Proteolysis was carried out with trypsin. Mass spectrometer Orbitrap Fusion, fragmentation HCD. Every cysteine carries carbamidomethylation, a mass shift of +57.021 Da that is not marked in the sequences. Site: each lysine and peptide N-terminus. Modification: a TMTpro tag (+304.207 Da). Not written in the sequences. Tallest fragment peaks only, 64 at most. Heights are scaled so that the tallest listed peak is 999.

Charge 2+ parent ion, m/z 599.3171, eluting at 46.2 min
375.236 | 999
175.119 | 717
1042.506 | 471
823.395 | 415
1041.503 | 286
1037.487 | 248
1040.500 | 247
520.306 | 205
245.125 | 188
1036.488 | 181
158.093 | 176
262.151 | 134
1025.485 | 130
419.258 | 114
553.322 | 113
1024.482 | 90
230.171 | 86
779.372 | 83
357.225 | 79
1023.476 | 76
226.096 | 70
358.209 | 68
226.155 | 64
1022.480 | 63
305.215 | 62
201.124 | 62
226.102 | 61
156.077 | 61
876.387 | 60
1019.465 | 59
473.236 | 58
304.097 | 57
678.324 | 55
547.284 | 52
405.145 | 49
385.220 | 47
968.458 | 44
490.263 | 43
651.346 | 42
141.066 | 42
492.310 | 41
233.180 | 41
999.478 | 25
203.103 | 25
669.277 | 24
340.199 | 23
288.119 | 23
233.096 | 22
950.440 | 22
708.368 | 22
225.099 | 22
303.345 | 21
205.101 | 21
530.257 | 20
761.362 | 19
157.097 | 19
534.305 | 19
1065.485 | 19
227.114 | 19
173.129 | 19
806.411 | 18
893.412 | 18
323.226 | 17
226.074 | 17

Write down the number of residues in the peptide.
Its length is 8 residues.

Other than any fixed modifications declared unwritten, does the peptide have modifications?
No modifications to list.

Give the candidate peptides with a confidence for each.
NTMGDLSR
Confidence: near certain, 99%

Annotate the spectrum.
y1-NH3 (158.09); internal LS-CO (173.13); y1 (175.12); internal LS (201.12); internal TM-CO (205.10); internal TM (233.10); y2-NH3 (245.13); y2 (262.15); internal MGD (304.10); intact tag (305.22); y3-H2O (357.23); y3-NH3 (358.21); y3 (375.24); internal TMGD (405.15); b1 (419.26); y4-NH3 (473.24); y4 (490.26); a2 (492.31); b2 (520.31); y5-NH3 (530.26); y5 (547.28); b3 (651.35); y6 (678.32); b4 (708.37); y7-H2O (761.36); y7 (779.37); b5 (823.40)

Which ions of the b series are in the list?
b1, b2, b3, b4 and b5.

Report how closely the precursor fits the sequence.
Theory gives m/z 599.3145; the error is then +4.4 ppm.

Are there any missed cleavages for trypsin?
No missed cleavages.

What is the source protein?
Neuronal pentraxin-1 (Nptx1, P47971), residues 116 to 123.